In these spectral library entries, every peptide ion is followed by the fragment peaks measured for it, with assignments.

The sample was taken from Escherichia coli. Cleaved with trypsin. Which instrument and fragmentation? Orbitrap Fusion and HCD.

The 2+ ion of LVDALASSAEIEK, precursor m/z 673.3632
120.080	37	?
129.102	38	y1-H2O
130.086	13	y1-NH3
136.075	52	?
147.112	24	y1
157.133	14	?
169.133	24	?
171.076	27	?
173.455	16	?
175.119	37	?
177.102	74	?
183.149	16	?
185.128	17	?
185.164	100	a2
187.171	14	?
189.087	41	?
197.128	14	?
199.180	29	?
201.123	19	?
204.134	39	?
205.097	32	?
213.159	39	b2
215.139	14	?
217.081	23	?
227.102	16	?
227.175	20	?
239.175	17	?
243.134	14	?
286.139	14	VDA internal
300.119	15	?
300.155	27	DAL internal
301.129	39	?
306.145	17	?
319.161	20	?
328.186	46	b3
356.218	27	?
364.234	15	?
399.224	32	b4
406.194	17	?
427.255	13	?
507.242	22	?
560.314	17	?
606.310	16	?
707.359	37	?
763.384	33	y7
765.390	19	?
794.338	12	?
802.438	22	?
820.441	26	?
834.422	60	y8
916.527	13	?
947.506	20	y9
949.504	21	?
987.494	43	?
1018.532	13	y10
1032.563	14	?
1036.515	13	?
1037.519	17	?
1038.526	21	?
1040.529	20	?
1133.572	40	y11
1135.576	39	?
1143.585	12	?
1144.593	22	?
Confidence: high, 99%